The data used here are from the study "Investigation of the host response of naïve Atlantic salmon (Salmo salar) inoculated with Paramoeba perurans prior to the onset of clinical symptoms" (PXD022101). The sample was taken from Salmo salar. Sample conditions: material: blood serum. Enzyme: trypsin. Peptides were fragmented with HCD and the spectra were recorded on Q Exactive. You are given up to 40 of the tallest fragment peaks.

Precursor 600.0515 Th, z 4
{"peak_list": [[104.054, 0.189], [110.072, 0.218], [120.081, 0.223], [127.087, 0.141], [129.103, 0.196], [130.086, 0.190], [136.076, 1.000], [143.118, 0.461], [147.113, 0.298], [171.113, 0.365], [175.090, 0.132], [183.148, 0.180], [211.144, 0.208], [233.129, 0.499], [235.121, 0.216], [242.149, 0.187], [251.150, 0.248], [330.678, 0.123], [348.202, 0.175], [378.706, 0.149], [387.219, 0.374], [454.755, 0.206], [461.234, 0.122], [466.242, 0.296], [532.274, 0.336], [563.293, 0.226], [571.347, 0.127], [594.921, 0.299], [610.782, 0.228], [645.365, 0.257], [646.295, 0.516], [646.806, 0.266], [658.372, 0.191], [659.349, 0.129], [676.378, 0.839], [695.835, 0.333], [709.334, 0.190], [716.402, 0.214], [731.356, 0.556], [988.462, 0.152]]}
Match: no reliable match